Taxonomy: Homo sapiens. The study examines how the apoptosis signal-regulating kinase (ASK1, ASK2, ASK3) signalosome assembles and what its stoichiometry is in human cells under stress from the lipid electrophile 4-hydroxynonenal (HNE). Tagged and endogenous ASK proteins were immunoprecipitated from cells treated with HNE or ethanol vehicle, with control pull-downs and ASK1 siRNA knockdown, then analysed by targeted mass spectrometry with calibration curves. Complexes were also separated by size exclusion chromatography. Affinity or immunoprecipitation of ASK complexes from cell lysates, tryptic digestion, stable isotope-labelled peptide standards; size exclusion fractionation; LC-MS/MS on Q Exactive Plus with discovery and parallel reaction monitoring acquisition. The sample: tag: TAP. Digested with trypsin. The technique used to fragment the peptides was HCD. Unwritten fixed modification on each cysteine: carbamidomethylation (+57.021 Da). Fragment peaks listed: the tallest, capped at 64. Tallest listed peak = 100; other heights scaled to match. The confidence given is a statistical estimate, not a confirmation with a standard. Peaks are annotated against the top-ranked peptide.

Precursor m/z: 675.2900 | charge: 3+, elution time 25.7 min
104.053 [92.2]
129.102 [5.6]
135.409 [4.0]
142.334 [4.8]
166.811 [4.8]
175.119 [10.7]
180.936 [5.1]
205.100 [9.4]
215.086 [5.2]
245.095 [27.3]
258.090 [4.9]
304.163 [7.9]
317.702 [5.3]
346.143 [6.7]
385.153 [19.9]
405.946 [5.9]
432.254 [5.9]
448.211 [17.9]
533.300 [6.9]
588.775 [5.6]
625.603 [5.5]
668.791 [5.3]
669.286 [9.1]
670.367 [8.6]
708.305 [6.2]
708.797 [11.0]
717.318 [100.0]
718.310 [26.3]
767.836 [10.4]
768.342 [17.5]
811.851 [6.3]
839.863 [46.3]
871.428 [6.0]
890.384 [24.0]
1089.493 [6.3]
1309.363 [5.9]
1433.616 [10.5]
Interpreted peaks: {"y1 +R": 175.119, "y2 +E": 304.163, "y3 +K": 432.254, "y4 +T": 533.300, "y5 +H": 670.367, "y7 +SN": 871.428, "y9 +SM": 1089.493, "y10^2 +S": 588.775, "y11^2 +C": 668.791, "y12 +P": 1433.616, "y12^2": 717.318, "y13^2 +T": 767.836, "y15^2 +GS": 839.863, "y16^2 +T": 890.384, "b2 +(+42.01)-AM": 245.095, "b3 +T": 346.143, "y12-H2O^2": 708.305, "y12-NH3^2": 708.797, "b4-H2O": 385.153, "p-H2O^3": 669.286, "int. PC": 258.090, "imm M": 104.053, "y13^2 13C": 768.342}
Ranking:
* (+42.01)-AMTGSTPCSSMSNHTKER (90%)
Mods: acetylation on the N-terminus
Elemental formula: C78H130N26O31S3
Theoretical neutral mass: 2022.8557 Da
Precursor mass error: -3.7 ppm
Bond coverage: 13 of 17
Protein: Serine/threonine-protein kinase 38 (STK38, Q15208)
Organism: Homo sapiens
Measured neutral mass: 2022.848 Da